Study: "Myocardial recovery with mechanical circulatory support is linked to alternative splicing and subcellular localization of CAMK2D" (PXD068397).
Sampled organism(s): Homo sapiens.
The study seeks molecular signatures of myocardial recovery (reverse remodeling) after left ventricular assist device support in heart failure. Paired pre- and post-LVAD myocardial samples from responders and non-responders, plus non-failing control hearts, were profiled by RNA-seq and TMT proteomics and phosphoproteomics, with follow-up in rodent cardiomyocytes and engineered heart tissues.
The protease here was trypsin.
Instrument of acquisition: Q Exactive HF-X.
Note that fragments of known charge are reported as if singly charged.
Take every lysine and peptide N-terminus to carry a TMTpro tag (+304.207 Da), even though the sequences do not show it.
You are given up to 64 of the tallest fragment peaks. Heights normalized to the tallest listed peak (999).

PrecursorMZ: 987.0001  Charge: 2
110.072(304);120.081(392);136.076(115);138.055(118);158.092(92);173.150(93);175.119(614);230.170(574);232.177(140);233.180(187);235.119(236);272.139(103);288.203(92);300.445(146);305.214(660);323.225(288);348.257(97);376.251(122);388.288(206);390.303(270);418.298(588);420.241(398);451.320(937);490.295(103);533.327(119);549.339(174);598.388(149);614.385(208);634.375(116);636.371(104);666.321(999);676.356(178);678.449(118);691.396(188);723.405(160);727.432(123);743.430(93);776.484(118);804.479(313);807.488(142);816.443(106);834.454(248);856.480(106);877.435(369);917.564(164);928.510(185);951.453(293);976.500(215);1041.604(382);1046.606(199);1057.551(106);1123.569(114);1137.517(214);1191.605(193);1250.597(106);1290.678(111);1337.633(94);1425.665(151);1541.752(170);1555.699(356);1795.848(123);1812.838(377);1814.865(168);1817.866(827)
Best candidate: IMSSIGEGIDFSQER
Reliability: 99%
Mods: only the fixed ones; Molecular formula: C78[13C]7H138N20[15N]2O29S; Share of listed intensity explained: 33%; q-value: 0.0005; Species: Homo sapiens; Order not fixed by the main ion series: G6-E7, G8-D10, F11-E14
Explained peaks:
110.072(304) (n/a);120.081(392) (imm(F));136.076(115) (n/a);138.055(118) (n/a);158.092(92) (y1-NH3);173.150(93) (n/a);175.119(614) (y1);230.170(574) (n/a);232.177(140) (n/a);233.180(187) (n/a);235.119(236) (n/a);272.139(103) (n/a);288.203(92) (n/a);300.445(146) (n/a);305.214(660) (intact tag);323.225(288) (n/a);348.257(97) (n/a);376.251(122) (n/a);388.288(206) (n/a);390.303(270) (a1);418.298(588) (b1);420.241(398) (n/a);451.320(937) (n/a);490.295(103) (n/a);533.327(119) (n/a);549.339(174) (b2);598.388(149) (n/a);614.385(208) (n/a);634.375(116) (n/a);636.371(104) (b3);666.321(999) (y5);676.356(178) (n/a);678.449(118) (n/a);691.396(188) (n/a);723.405(160) (b4);727.432(123) (n/a);743.430(93) (n/a);776.484(118) (n/a);804.479(313) (n/a);807.488(142) (n/a);816.443(106) (n/a);834.454(248) (n/a);856.480(106) (n/a);877.435(369) (n/a);917.564(164) (n/a);928.510(185) (n/a);951.453(293) (y8);976.500(215) (n/a);1041.604(382) (n/a);1046.606(199) (n/a);1057.551(106) (n/a);1123.569(114) (n/a);1137.517(214) (y10);1191.605(193) (n/a);1250.597(106) (y11);1290.678(111) (n/a);1337.633(94) (y12);1425.665(151) (n/a);1541.752(170) (n/a);1555.699(356) (y14);1795.848(123) (n/a);1812.838(377) (n/a);1814.865(168) (n/a);1817.866(827) (n/a)